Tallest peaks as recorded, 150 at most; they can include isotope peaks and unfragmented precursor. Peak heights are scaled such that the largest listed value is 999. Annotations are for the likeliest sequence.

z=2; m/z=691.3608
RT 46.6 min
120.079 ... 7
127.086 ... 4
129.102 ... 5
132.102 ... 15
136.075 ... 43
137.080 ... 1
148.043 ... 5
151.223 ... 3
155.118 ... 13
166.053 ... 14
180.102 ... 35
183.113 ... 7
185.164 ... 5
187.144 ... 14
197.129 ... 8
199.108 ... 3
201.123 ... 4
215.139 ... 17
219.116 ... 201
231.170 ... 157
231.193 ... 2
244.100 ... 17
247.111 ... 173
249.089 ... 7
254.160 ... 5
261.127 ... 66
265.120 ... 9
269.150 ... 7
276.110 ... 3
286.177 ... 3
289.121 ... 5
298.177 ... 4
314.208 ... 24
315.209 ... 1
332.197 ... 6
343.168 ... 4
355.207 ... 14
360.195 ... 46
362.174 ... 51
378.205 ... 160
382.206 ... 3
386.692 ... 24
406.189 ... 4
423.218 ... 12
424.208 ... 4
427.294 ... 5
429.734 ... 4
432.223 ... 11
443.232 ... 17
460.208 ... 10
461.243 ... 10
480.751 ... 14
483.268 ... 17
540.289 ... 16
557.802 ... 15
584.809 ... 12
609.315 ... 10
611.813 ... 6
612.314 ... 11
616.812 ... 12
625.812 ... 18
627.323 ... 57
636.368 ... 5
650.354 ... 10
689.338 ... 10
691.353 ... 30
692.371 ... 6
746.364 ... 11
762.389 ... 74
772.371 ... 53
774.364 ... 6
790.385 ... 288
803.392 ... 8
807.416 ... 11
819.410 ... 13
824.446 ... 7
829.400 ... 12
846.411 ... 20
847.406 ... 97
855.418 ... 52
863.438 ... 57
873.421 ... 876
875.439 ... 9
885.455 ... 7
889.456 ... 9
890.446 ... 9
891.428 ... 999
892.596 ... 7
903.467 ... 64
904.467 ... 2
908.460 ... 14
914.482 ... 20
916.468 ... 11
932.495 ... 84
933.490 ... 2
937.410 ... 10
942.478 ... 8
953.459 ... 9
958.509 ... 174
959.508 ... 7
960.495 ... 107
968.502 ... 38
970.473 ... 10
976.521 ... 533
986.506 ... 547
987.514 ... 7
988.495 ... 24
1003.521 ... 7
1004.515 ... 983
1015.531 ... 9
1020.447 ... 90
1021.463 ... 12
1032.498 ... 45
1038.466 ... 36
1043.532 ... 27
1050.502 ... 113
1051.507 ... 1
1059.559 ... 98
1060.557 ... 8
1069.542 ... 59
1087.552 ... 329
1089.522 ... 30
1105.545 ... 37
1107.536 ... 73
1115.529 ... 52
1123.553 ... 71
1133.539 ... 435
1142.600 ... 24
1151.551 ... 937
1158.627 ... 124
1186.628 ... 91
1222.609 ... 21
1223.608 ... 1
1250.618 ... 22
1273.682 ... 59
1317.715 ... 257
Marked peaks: 132.102 [y1] | 231.170 [y2] | 378.205 [y3] | 199.108 [b2] | 355.207 [b3] | 483.268 [b5] | 540.289 [b6] | 627.323 [b7] | 790.385 [b8] | 891.428 [b9] | 1004.515 [b10] | 1151.551 [b11] | 1250.618 [b12] | 625.812 [b12^2] | 314.208 [y3-CH4SO] | 360.195 [y3-H2O] | 427.294 [y4-CH4SO] | 609.315 [b7-H2O] | 772.371 [b8-H2O] | 386.692 [b8-H2O^2] | 873.421 [b9-H2O] | 986.506 [b10-H2O] | 1087.552 [b11-CH4SO] | 1133.539 [b11-H2O] | 1186.628 [b12-CH4SO] | 616.812 [b12-H2O^2] | 762.389 [a8] | 863.438 [a9] | 976.521 [a10] | 1123.553 [a11] | 187.144 [int. TI-CO] | 197.129 [int. TI-H2O] | 215.139 [int. TI] | 219.116 [int. M(ox)V-CO] | 247.111 [int. M(ox)V] | 254.160 [int. PR] | 261.127 [int. IM(ox)] | 265.120 [int. YT] | 362.174 [int. TIM(ox)] | 461.243 [int. TIM(ox)V] | 136.075 [immonium Y] | 137.080 [immonium Y+i] | 315.209 [y3-CH4SO+i] | 987.514 [b10-H2O+i]
Interpretation: TPRGAGSYTIM(ox)VL
Match confidence: 0.99
Mods: oxidation on M11; Molecular formula: C60H100N16O19S; Theoretical neutral mass: 1380.7071 Da; Mass error: -0.1 ppm; Share of listed intensity explained: 76%; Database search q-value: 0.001; Source protein: Filamin-A (FLNA, P21333); Location: 839-851; Organism: Homo sapiens; Precursor neutral mass: 1380.707 Da

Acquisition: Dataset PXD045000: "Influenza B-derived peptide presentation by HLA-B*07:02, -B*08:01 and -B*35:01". The sample comes from Homo sapiens. Recorded for this sample: strain: C1R.B*07:02; material: B-lymphoblastoid cells; genotype: transfected with HLA-B*07:02; treatment: uninfected; extract: HLA class I peptides immunopurified with W6/32 antibody; fraction: pool 6. No protease digestion was performed before the peptides were measured. Data acquired on Q Exactive.